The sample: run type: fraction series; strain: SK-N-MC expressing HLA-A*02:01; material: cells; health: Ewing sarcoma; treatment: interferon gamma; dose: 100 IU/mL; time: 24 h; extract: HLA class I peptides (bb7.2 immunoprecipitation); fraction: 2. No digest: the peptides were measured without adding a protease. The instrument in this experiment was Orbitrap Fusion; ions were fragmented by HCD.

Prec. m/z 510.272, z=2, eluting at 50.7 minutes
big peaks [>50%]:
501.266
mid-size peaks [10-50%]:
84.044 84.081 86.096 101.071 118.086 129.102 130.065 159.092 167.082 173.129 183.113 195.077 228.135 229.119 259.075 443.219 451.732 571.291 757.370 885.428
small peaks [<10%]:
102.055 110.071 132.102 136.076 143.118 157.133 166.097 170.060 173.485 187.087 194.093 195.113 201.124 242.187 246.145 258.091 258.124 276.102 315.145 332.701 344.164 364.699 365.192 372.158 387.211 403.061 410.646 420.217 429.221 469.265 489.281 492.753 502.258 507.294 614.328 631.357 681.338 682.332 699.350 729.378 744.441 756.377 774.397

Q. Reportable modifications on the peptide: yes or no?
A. Yes, it bears oxidation on M2.

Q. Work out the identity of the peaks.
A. y1 +V = 118.086 | y2 +Q = 246.145 | y5 +KAW = 631.357 | y6 +I = 744.441 | b2 +QM(ox) = 276.102 | b6 = 774.397 | b7^2+ +Q = 451.732 | y2-H2O = 228.135 | y2-NH3 = 229.119 | y5-NH3 = 614.328 | b2-H2O = 258.091 | b2-NH3 = 259.075 | b3-NH3 = 372.158 | b5-NH3 = 571.291 | b6-NH3 = 757.370 | b7-NH3 = 885.428 | b7-NH3^2+ = 443.219 | a1 = 101.071 | precursor-H2O^2+ = 501.266 | int IK = 242.187 | int AW = 258.124 | int WQ = 315.145 | Q-NH3 immonium = 84.044 | K-NH3 immonium = 84.081 | L/I immonium = 86.096 | W immonium = 159.092

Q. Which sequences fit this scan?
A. QM(ox)IKAWQV - 0.99

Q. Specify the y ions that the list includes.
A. y1, y2, y5 and y6.

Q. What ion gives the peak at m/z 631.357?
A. The identity of the m/z 631.357 peak is y5: the last 5 residues (KAWQV), charge 1+.

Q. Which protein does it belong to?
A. Modulator of apoptosis 1 (MOAP1, Q96BY2), residues 190 to 197.